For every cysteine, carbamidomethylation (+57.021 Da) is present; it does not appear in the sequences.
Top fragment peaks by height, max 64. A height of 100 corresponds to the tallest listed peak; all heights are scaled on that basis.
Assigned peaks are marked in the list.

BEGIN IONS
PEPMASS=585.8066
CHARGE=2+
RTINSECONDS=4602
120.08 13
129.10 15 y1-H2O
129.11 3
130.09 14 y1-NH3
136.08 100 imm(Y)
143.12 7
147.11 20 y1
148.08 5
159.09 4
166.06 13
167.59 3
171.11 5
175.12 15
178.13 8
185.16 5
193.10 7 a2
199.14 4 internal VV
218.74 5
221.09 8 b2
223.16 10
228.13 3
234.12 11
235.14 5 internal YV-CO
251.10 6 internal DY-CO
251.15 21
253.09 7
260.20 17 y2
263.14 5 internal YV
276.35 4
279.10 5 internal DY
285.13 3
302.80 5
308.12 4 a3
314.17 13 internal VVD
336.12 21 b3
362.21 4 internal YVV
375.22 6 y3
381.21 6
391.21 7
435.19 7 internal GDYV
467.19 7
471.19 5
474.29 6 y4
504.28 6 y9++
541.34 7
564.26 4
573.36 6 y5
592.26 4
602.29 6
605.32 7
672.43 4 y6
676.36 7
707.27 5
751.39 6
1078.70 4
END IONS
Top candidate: YGDYVVVDIK, almost certain, 99%
Chemical formula: C55H83N11O17; Intensity explained: 56%; Bonds covered: 9 of 9; From protein: tRNA pseudouridine synthase A (truA, B4EZF7); Neutral mass: 1169.599 Da; Stretches of unproven order: none

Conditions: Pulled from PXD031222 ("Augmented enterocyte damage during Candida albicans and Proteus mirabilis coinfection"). Organisms in this study: Candida albicans and Proteus mirabilis HI4320. Protease for the digest: trypsin. The instrument in this experiment was Q Exactive HF.